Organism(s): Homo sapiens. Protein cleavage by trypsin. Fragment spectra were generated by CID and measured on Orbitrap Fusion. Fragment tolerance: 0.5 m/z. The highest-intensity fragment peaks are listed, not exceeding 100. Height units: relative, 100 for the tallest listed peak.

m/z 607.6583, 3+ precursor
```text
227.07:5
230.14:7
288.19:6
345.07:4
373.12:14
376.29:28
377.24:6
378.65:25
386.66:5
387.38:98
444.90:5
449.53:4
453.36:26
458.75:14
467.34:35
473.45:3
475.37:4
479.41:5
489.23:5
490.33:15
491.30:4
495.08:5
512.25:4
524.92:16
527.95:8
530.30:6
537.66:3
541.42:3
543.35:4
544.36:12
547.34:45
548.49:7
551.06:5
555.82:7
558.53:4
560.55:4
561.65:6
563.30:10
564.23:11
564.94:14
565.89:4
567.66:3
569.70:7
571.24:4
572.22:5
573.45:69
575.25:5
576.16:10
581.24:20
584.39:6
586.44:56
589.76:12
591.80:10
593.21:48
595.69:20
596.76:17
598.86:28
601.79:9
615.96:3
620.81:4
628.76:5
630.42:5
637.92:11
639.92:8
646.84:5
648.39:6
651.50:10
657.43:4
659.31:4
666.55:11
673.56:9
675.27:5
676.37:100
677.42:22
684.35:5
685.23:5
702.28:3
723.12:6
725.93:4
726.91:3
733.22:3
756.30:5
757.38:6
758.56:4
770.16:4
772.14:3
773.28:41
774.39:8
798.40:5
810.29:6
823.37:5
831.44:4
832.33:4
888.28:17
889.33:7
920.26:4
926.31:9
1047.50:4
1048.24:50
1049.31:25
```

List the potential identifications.
[TMT6plex]-VAYLPDC[Carbamidomethyl]PEGNK[TMT6plex] - 0.99

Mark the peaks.
y1 at 376.29, y2 at 490.33, y3 at 547.34, y6^2 at 467.34, b3 at 563.30, b6 at 888.28, b9^2 at 637.92, b10^2 at 666.55, y5^2 or b5^2 at 387.38, b7^2 or y7^2 at 524.92, b8-18^2 or y8-18^2 at 564.23, b8^2 or y8^2 at 573.45, y4 or b4 at 676.37, y5 or b5 at 773.28, y7 or b7 at 1048.24, p-18^3 at 601.79, y1 isotope at 377.24, y2 isotope at 491.30, y3 isotope at 548.49, b6 isotope at 889.33